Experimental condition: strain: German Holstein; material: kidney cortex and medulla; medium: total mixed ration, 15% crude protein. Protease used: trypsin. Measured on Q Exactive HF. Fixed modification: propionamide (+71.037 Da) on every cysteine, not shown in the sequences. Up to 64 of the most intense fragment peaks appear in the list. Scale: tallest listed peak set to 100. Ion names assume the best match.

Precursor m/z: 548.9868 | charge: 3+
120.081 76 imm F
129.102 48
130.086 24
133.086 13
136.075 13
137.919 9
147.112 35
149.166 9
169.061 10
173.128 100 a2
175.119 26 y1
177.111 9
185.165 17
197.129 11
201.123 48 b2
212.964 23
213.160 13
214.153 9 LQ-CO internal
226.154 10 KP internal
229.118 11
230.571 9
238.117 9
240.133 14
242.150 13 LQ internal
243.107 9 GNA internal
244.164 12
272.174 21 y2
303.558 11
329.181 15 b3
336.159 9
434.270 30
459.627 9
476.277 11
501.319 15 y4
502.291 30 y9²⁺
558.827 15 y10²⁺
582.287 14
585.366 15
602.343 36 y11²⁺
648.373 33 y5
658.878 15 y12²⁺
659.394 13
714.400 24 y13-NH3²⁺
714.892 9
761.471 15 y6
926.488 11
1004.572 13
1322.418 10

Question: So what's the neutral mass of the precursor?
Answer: Computed: 1643.939 Da. Method: (m/z − 1.00728) × 3.

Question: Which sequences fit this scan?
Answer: SLQLSLGNALFTKPR [firm, 99%]

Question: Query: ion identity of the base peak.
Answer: The signal at m/z 173.128 is annotated a2: the first 2 residues (SL), charge 1+, minus CO.

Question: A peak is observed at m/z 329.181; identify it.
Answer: Ion: b3. m/z: 329.181. Corresponds to the first 3 residues (SLQ), charge 1+.